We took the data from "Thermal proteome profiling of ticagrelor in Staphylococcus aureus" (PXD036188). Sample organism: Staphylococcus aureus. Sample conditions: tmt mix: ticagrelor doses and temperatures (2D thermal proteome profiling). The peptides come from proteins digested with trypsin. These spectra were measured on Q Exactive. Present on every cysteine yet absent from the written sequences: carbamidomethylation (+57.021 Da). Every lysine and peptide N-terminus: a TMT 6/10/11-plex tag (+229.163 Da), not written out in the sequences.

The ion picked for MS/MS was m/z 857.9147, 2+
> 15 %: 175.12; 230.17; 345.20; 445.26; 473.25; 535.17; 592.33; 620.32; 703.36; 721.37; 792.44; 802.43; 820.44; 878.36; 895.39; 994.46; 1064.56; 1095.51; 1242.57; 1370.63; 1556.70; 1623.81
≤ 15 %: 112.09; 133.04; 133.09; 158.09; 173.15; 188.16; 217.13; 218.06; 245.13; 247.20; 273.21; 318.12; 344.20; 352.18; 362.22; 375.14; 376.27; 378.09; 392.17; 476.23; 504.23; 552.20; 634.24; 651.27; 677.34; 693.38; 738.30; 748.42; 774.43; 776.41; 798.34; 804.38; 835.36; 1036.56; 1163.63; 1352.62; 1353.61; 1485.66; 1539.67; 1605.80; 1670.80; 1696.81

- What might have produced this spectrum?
  DQFTVPFVCGCR
Estimated probability: 0.99

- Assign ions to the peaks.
  imm R-NH3 at 112.09; imm C(cam) at 133.04; y1-NH3 at 158.09; y1 at 175.12; int(PF-CO) at 217.13; int(CG) at 218.06; whole tag at 230.17; int(PF) at 245.13; y2-NH3 at 318.12; int(VPF) at 344.20; b1 at 345.20; y3-NH3 at 375.14; int(CGC) at 378.09; y3 at 392.17; a2 at 445.26; b2 at 473.25; int(PFVC) at 504.23; y4-NH3 at 535.17; y4 at 552.20; a3 at 592.33; b3 at 620.32; y5-NH3 at 634.24; y5 at 651.27; a4 at 693.38; b4-H2O at 703.36; b4 at 721.37; a5 at 792.44; y6 at 798.34; b5-H2O at 802.43; b5 at 820.44; y7-NH3 at 878.36; y7 at 895.39; y8 at 994.46; a7 at 1036.56; b7 at 1064.56; y9 at 1095.51; b8 at 1163.63; y10 at 1242.57; y11-H2O at 1352.62; y11-NH3 at 1353.61; y11 at 1370.63